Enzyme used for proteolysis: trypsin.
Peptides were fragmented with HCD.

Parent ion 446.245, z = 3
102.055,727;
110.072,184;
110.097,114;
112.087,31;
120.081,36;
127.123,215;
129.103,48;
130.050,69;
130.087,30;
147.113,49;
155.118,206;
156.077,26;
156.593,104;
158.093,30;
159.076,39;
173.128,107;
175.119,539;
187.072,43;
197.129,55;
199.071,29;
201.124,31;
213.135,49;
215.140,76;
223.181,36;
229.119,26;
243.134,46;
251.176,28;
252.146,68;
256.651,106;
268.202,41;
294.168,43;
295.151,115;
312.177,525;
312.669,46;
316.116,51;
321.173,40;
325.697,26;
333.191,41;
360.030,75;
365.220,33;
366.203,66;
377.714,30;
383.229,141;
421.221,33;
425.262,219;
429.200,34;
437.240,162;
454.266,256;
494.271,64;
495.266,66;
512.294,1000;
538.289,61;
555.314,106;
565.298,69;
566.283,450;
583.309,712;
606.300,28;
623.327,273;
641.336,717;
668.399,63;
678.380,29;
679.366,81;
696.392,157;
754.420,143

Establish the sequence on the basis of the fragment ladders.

Precursor m/z = 446.245, charge = 3+, neutral mass = 1335.713 Da.

For the y series, read from the C-terminus and start from water plus a proton (19.018):
y1 175.119: +156.101 = R
y2 312.177: +137.058 = H
y3 425.262: +113.085 = L/I
y4 512.294: +87.032 = S
y5 641.336: +129.042 = E
y6 754.420: +113.084 = L/I
Remainder from the last y ion to MH+: 582.30 = residues left unassigned

b ions read from the N-terminal end; the starting point is a proton (1.007):
b1 155.118: +154.111 = K with the terminal +26.02
b2 268.202: +113.084 = L/I
b3 383.229: +115.027 = D
b4 454.266: +71.037 = A
b5 583.309: +129.043 = E
b6 696.392: +113.083 = L/I

Match: [Delta:H(2)C(2)]-KLDAEIESIHR, calculated mass 1335.715 Da. Telling L from I takes more than these masses.

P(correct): 90%
Peak labels: 175.12 is y1 | 312.18 is y2 | 156.59 is y2^2 | 425.26 is y3 | 213.14 is y3^2 | 512.29 is y4 | 256.65 is y4^2 | 641.34 is y5 | 321.17 is y5^2 | 754.42 is y6 | 377.71 is y6^2 | 155.12 is b1 | 268.20 is b2 | 383.23 is b3 | 454.27 is b4 | 583.31 is b5 | 696.39 is b6 | 158.09 is y1-17 | 294.17 is y2-18 | 295.15 is y2-17 | 495.27 is y4-17 | 623.33 is y5-18 | 251.18 is b2-17 | 365.22 is b3-18 | 366.20 is b3-17 | 437.24 is b4-17 | 565.30 is b5-18 | 566.28 is b5-17 | 678.38 is b6-18 | 679.37 is b6-17 | 127.12 is a1 | 555.31 is a5 | 668.40 is a6 | 159.08 is DA-28 internal | 173.13 is SI-28 internal | 187.07 is DA internal | 201.12 is SI internal | 215.14 is EI-28 internal | 229.12 is LD internal | 243.13 is EI internal | 316.12 is DAE internal | 429.20 is LDAE internal | 102.06 is imm E | 110.07 is imm H | 112.09 is imm R-17